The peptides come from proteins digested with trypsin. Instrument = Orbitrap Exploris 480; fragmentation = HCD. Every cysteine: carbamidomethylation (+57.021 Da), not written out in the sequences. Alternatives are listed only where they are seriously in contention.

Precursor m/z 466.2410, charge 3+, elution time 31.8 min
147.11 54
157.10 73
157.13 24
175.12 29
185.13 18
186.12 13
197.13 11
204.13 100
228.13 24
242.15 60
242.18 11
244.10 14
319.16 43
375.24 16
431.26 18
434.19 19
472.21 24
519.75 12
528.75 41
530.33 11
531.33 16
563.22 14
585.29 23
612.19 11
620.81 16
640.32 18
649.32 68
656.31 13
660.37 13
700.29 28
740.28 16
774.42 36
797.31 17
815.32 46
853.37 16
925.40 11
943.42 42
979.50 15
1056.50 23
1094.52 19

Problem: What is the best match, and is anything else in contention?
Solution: VGALLKDHEDN[+0.9840]GK (99%)

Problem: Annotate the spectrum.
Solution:
147.11 y1+
204.13 y2+
319.16 y3+
434.19 y4+
700.29 y6+
815.32 y7+
943.42 y8+
472.21 y8++
1056.50 y9+
528.75 y9++
585.29 y10++
620.81 y11++
649.32 y12++
157.10 b2+
228.13 b3+
186.12 y2-H2O+
797.31 y7-H2O+
925.40 y8-H2O+
519.75 y9-H2O++
640.32 y12-H2O++
157.13 AL-CO internal
185.13 AL internal
242.15 GAL internal
242.18 LK internal

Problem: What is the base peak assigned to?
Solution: The peak at m/z 204.13 is y2+: the last 2 residues (GK), charge 1+.